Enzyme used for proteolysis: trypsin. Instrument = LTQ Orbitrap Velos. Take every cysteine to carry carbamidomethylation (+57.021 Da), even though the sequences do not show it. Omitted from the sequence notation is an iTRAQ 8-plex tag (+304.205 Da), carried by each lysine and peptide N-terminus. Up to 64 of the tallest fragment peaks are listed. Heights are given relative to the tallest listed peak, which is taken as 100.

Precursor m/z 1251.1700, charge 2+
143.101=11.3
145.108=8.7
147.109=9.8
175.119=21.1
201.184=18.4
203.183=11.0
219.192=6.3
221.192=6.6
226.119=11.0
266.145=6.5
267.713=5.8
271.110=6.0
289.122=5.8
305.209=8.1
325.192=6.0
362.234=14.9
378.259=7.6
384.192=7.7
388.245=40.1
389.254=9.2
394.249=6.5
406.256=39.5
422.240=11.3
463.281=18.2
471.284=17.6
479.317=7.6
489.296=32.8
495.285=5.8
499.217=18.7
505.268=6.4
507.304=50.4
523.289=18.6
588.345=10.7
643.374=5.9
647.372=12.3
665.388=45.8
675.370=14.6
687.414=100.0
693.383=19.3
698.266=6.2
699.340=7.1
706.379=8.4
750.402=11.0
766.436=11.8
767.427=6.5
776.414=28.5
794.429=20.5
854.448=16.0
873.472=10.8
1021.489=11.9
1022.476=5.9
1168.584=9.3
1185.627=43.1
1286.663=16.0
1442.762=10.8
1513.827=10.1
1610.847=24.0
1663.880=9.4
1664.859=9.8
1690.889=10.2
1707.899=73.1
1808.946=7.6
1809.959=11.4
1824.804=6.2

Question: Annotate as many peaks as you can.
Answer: 175.119 y1 +R, 389.254 y3 +TI, 588.345 y5 +AQ, 687.414 y6 +V, 873.472 y8 +AD, 1185.627 y11 +PSQ, 1286.663 y12 +T, 1442.762 y14 +GV, 1513.827 y15 +A, 1610.847 y16 +P, 1707.899 y17 +P, 854.448 y17++, 1808.946 y18 +T, 406.256 b1 +T, 507.304 b2 +T, 693.383 b3 +W, 794.429 b4 +T, 1168.584 y11-NH3, 1690.889 y17-NH3, 489.296 b2-H2O, 675.370 b3-H2O, 776.414 b4-H2O, 378.259 a1, 479.317 a2, 665.388 a3, 766.436 a4, 226.119 int(PAG), 422.240 int(PPAGV), 499.217 int(PSQAD), 523.289 int(PPAGVT), 1809.959 y18 13C

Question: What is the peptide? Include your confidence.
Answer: TTWTPPAGVTPSQADVAQTIR
Match confidence: 99%
Competing matches: none

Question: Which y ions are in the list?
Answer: y1, y3, y5, y6, y8, y11, y12, y14, y15, y16, y17 and y18.

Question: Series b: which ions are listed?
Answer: b1, b2, b3 and b4.

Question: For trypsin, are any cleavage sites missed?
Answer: The peptide contains none.